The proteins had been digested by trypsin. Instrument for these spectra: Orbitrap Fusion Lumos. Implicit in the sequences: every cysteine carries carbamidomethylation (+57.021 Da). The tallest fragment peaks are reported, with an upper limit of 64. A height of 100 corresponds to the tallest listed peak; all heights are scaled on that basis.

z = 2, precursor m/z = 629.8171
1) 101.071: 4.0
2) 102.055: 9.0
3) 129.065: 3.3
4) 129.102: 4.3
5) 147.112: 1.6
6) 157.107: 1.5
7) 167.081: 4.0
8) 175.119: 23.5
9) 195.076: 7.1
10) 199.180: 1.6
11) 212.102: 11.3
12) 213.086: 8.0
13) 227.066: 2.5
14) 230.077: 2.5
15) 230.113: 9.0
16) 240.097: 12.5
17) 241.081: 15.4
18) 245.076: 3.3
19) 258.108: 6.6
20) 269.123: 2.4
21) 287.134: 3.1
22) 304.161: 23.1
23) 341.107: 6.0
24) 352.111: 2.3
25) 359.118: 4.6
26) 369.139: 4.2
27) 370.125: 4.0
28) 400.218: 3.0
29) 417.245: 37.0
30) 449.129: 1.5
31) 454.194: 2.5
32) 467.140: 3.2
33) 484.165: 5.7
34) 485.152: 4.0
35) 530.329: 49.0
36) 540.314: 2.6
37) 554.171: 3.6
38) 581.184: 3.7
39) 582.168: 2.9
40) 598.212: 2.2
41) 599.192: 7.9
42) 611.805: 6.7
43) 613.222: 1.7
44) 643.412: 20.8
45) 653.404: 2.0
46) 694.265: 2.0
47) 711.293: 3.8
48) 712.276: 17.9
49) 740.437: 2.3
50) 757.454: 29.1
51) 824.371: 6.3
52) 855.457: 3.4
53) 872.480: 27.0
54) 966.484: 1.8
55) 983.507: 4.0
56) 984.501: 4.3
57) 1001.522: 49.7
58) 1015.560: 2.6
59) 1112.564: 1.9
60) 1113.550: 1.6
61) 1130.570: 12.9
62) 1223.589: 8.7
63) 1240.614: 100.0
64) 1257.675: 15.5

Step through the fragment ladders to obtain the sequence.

Charge 2+ and m/z 629.8171 put the neutral mass of the precursor at 1257.620 Da.

Stepping through the y ions from the C-terminus, beginning from water plus a proton (19.018):
y1 175.119: +156.101 = R
y2 304.161: +129.042 = E
y3 417.245: +113.084 = L/I
y4 530.329: +113.084 = L/I
y5 643.412: +113.083 = L/I
y6 757.454: +114.042 = N
y7 872.480: +115.026 = D
y8 1001.522: +129.042 = E
y9 1130.570: +129.048 = E
What remains between the final y ion and the whole peptide (MH+)? 128.06 = Q

Peptide: QEEDNLLIER | calculated mass: 1257.620 Da. The masses do not tell L from I, so that choice is not read from the ladders.

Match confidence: 0.99
Labelled peaks: 101.071 is a1, 102.055 is imm. E, 157.107 is y1-H2O, 175.119 is y1, 227.066 is int(ED-H2O), 230.077 is int(DN), 230.113 is a2, 240.097 is b2-H2O, 241.081 is b2-NH3, 245.076 is int(ED), 258.108 is b2, 287.134 is y2-NH3, 304.161 is y2, 341.107 is int(EDN-H2O), 359.118 is int(EDN), 369.139 is b3-H2O, 370.125 is b3-NH3, 400.218 is y3-NH3, 417.245 is y3, 484.165 is b4-H2O, 485.152 is b4-NH3, 530.329 is y4, 598.212 is b5-H2O, 599.192 is b5-NH3, 643.412 is y5, 711.293 is b6-H2O, 712.276 is b6-NH3, 757.454 is y6, 824.371 is b7-H2O, 855.457 is y7-NH3, 872.480 is y7, 983.507 is y8-H2O, 984.501 is y8-NH3, 1001.522 is y8, 1112.564 is y9-H2O, 1113.550 is y9-NH3, 1130.570 is y9